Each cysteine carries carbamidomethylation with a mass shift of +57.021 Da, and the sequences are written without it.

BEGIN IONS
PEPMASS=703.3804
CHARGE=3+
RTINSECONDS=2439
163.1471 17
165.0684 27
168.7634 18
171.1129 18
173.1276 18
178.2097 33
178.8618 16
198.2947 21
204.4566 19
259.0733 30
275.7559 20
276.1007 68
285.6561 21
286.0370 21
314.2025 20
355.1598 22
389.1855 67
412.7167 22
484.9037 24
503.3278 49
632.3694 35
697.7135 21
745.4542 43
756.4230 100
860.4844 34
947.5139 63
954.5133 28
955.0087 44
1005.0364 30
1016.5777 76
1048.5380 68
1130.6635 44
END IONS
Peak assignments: 173.13: a_2 | 503.33: y_4 | 632.37: y_5 | 697.71: p-17(3+) | 745.45: y_6 | 860.48: y_7 | 947.51: y_8 | 954.51: y_17(2+) | 955.01: y_17(2+) 13C | 1005.04: y_18(2+) | 1048.54: b_10
Suggested sequence: VTFDRISTGALSDLEKVTR - fairly high
Elemental formula: C91H154N26O31
Bond coverage: 8 of 18
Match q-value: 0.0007
Taxon: Flavobacterium johnsoniae
Precursor neutral mass: 2107.119 Da

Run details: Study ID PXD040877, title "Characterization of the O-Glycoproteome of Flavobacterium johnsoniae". Source species: Flavobacterium johnsoniae UW101. The sample: strain: UW101; extract: SDS-PAGE gel bands, trypsin digest. The peptides come from proteins digested with trypsin. Source instrument: Orbitrap Fusion Lumos.